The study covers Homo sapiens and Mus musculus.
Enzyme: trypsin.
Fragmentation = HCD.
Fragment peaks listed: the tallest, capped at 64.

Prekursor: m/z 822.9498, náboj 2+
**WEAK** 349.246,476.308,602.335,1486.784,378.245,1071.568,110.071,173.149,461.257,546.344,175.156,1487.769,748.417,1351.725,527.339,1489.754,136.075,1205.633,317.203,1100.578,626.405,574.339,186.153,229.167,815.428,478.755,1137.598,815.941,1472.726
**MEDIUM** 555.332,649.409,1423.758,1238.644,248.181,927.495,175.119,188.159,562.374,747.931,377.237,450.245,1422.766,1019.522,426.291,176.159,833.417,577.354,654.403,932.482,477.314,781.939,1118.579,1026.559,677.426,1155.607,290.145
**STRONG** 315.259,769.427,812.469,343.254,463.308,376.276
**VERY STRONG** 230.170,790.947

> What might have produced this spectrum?
(tmt)-IM(ox)EVDYSVSK(tmt), probability 0.99

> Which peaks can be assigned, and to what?
- 136.075: imm. Y
- 230.170: cleaved tag
- 315.259: a1+
- 343.254: b1+
- 376.276: y1+
- 426.291: b2-CH4SO+
- 463.308: y2+
- 555.332: b3-CH4SO+
- 562.374: y3+
- 649.409: y4+
- 654.403: b4-CH4SO+
- 769.427: b5-CH4SO+
- 790.947: precursor-CH4SO++
- 812.469: y5+
- 833.417: b5+
- 927.495: y6+
- 1019.522: b7-CH4SO+
- 1026.559: y7+
- 1137.598: y8-H2O+
- 1155.607: y8+
- 1238.644: y9-CH4SO+

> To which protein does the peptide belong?
Insulin-like growth factor 2 mRNA-binding protein 2 (IGF2BP2, Q9Y6M1, Homo sapiens), residues 68 to 77 (shared; other genes: 1).

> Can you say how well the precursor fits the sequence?
Calculated m/z: 822.9496; error: +0.3 ppm.

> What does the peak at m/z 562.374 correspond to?
m/z 562.374, ion y3+, the last 3 residues (VSK), charge 1+.

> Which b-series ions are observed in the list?
b1 and b5.